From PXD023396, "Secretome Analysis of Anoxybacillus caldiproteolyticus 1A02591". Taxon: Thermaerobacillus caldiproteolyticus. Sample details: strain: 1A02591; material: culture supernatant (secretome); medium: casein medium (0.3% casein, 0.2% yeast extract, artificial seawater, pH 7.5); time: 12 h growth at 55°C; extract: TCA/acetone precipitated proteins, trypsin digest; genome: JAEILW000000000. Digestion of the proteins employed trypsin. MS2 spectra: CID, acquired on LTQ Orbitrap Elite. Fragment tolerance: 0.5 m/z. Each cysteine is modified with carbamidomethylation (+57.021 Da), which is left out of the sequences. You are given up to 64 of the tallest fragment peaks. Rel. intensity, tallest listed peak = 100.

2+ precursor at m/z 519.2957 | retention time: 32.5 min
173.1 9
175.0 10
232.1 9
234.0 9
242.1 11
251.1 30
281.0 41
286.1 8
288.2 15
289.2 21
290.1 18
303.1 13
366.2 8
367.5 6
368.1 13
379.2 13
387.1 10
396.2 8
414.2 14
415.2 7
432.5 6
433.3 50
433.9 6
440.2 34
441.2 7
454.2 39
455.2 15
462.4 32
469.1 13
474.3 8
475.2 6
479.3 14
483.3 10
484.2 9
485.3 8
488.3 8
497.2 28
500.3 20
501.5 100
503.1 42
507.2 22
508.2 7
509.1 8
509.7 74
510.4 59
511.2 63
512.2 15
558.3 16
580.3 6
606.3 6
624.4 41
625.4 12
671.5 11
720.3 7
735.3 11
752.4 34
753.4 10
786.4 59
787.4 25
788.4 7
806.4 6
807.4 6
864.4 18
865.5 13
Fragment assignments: y1 (175.0), y2 (232.1), y3 (303.1), y4 (440.2), y5 (511.2), y6 (624.4), y7 (752.4), y8 2+ (433.3), y9 2+ (469.1), b2 (173.1), b4 (414.2), b7 (735.3), b8 (806.4), y6-H2O (606.3), b4-H2O (396.2), b6-H2O (580.3), p-H2O 2+ (510.4), y4 M+1 (441.2), y5 M+1 (512.2), y6 M+1 (625.4), y7 M+1 (753.4)
Possible sequences:
* TAIQLAHAGR	confident, 99%
Modifications: none; Formula: C44H76N16O13; Theoretical neutral mass: 1036.5778 Da; Precursor mass error: -0.9 ppm; Backbone bonds with an ion: 9 of 9; Precursor neutral mass: 1036.577 Da